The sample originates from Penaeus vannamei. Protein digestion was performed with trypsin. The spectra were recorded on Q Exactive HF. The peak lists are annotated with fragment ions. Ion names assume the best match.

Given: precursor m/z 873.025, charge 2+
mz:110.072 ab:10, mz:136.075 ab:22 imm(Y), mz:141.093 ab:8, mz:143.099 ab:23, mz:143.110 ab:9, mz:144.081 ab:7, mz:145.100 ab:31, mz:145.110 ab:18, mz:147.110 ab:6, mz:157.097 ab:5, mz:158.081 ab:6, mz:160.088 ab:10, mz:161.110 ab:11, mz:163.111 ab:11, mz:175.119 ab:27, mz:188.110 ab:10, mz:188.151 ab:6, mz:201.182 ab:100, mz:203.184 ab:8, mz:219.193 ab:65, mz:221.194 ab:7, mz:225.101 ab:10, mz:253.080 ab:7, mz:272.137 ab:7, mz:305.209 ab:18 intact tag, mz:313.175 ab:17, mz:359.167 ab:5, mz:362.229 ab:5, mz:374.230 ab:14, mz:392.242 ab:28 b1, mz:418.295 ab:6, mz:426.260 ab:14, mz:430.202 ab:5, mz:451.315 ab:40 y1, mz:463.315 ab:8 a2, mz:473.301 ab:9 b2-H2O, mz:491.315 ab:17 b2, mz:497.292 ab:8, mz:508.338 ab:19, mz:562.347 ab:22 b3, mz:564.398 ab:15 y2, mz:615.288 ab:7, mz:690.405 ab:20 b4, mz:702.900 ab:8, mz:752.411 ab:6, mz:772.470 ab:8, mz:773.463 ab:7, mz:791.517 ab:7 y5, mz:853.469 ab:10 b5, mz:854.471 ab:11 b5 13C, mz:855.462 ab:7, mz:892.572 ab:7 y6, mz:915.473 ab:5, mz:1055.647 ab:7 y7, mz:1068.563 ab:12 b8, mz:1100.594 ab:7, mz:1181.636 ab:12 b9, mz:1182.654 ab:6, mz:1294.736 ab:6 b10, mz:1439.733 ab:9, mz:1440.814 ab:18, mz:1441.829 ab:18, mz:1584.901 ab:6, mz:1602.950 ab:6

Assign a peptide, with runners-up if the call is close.
(itraq8)-SVAQYTGGIIK(itraq8) - confident

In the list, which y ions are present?
y1, y2, y5, y6 and y7.